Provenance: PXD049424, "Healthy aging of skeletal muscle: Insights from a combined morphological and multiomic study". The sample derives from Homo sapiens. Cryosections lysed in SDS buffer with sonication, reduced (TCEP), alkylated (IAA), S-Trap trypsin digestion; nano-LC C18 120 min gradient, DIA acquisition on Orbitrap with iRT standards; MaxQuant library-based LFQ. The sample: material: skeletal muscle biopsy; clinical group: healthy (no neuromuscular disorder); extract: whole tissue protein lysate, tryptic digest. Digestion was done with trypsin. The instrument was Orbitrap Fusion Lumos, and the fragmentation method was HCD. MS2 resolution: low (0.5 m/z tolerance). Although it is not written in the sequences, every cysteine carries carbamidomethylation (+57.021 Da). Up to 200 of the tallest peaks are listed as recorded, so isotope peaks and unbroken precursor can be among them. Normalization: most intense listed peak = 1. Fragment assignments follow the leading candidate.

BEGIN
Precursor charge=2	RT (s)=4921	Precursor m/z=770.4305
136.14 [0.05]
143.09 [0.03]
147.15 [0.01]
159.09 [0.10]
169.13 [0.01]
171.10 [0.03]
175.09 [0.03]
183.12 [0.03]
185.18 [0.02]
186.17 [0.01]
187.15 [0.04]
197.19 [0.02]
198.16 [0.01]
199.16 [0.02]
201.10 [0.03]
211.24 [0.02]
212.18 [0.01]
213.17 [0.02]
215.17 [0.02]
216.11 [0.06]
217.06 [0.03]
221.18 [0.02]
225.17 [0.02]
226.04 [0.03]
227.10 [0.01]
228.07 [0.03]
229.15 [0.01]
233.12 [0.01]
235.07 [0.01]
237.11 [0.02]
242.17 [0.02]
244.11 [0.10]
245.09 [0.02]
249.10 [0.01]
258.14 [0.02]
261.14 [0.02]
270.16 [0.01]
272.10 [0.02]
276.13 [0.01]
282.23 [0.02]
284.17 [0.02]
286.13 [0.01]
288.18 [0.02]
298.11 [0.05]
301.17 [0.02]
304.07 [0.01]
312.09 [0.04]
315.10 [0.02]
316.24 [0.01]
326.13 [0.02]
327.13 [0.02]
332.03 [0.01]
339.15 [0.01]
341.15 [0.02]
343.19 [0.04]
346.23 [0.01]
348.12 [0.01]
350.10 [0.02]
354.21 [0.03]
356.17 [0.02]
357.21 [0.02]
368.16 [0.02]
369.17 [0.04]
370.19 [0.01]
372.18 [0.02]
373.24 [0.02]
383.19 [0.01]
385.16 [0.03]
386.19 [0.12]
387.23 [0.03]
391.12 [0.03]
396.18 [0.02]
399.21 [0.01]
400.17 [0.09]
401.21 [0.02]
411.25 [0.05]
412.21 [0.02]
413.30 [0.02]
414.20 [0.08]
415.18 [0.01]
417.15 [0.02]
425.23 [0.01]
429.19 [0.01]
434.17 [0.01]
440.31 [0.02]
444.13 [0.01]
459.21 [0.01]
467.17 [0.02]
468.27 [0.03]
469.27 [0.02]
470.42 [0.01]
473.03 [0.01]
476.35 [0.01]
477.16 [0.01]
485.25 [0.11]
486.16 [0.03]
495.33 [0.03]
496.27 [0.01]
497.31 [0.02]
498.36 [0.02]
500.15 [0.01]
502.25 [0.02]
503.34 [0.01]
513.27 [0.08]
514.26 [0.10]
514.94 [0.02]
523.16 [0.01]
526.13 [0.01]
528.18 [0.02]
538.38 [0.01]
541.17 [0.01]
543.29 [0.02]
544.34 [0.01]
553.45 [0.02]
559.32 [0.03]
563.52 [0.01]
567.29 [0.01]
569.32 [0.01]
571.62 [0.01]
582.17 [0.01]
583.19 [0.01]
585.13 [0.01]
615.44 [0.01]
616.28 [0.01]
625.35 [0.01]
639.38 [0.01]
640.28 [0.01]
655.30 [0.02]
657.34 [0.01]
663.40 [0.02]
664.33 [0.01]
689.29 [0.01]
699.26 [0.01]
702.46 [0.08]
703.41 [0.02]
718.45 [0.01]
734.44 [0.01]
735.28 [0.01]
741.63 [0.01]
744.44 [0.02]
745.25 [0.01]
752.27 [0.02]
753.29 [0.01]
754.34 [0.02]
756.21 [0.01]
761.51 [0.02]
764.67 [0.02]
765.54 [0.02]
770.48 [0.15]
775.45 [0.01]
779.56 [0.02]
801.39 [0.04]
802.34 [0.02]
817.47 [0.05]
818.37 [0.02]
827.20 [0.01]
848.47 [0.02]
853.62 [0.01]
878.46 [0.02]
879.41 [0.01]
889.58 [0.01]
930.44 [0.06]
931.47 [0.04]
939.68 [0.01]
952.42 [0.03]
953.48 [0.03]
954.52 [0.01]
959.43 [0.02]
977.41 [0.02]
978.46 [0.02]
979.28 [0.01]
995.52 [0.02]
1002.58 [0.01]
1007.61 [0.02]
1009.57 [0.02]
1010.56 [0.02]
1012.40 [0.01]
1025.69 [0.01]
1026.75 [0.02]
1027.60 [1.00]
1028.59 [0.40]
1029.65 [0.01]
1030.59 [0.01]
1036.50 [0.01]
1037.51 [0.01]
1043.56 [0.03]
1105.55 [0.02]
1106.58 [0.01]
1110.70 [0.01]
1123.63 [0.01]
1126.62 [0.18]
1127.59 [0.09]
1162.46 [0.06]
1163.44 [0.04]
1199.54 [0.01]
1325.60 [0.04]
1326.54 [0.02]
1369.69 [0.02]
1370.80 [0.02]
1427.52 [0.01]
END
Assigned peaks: 143.09 is a2; 159.09 is Imm-W; 171.10 is b2; 175.09 is y1; 228.07 is b3; 386.19 is a4; 396.18 is b4-H2O; 400.17 is y7-H2O(2+); 414.20 is b4; 415.18 is b4 13C; 485.25 is a5 or y4-NH3; 495.33 is b5-H2O; 513.27 is b5; 514.26 is y9(2+); 702.46 is y6; 703.41 is y6 13C; 817.47 is y7; 818.37 is y7 13C; 930.44 is y8; 931.47 is y8 13C; 1027.60 is y9; 1028.59 is y9 13C; 1126.62 is y10; 1127.59 is y10 13C
Shortlist:
  GIGWVPIDSLEVVR [0.99]
Modifications: none; Monoisotopic mass: 1538.8457 Da; Precursor mass error: +0.5 ppm; Intensity explained: 45%; From protein: Nebulin (NEB, P20929); Location: 3636-3649; Species: Homo sapiens; Observed mass: 1538.846 Da